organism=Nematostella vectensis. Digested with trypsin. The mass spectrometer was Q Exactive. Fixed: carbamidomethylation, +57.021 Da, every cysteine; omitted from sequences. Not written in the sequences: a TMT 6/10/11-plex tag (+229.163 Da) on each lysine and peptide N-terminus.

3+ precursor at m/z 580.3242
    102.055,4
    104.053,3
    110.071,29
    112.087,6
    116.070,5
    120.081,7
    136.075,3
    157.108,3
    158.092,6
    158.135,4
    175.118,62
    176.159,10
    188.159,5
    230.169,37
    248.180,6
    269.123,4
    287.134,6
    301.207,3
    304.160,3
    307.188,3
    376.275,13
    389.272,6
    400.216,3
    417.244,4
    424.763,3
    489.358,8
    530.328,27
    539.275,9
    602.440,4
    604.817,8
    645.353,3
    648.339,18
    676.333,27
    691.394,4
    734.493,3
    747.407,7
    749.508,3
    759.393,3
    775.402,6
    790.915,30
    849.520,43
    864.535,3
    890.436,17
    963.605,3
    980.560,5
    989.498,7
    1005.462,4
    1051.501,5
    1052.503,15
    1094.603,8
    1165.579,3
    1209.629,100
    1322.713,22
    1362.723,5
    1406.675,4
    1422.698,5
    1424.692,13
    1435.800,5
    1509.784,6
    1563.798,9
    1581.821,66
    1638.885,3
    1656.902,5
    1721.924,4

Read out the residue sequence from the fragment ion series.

The precursor's neutral mass is 1737.951 Da, given m/z 580.3242 and charge 3+.

Stepping through the y ions from the C-terminus, beginning from water plus a proton (19.018):
y1 175.118: +156.100 = R
y2 304.160: +129.042 = E
y3 417.244: +113.084 = L/I
y4 530.328: +113.084 = L/I
y5 645.353: +115.025 = D
y6 759.393: +114.040 = N
y7 890.436: +131.043 = M
y8 1005.462: +115.026 = D
y9 1362.723: +357.261 = K(+229.16)
How far from the last y ion to MH+? 376.24 = F with the terminal +229.16

Reading from the N-terminal end, the b series starts at a proton (1.007):
b2 734.493: +733.486 = a gap (could be F + K(+229.16), after taking off the terminal +229.16, in either order)
b3 849.520: +115.027 = D
b4 980.560: +131.040 = M
b5 1094.603: +114.043 = N
b6 1209.629: +115.026 = D
b7 1322.713: +113.084 = L/I
b8 1435.800: +113.087 = L/I
From: last b ion; to: whole peptide (MH+ - H2O); difference: 285.15 = a gap (could be E + R, or V + W, in either order)

The peptide comes out as FKDMNDIIER, calculated mass 1737.949 Da. The ladders do not distinguish L from I.

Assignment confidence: 0.99
Annotation:
* 1209.629 = b6
* 175.118 = y1
* 849.520 = b3
* 230.169 = cleaved tag
* 530.328 = y4
* 1322.713 = b7
* 890.436 = y7
* 1094.603 = b5
* 120.081 = immonium F
* 112.087 = immonium R-NH3
* 158.092 = y1-NH3
* 287.134 = y2-NH3
* 1435.800 = b8
* 1362.723 = y9
* 980.560 = b4
* 1005.462 = y8
* 102.055 = immonium E
* 417.244 = y3
* 304.160 = y2
* 759.393 = y6
* 734.493 = b2
* 645.353 = y5
* 157.108 = y1-H2O
* 104.053 = immonium M
* 400.216 = y3-NH3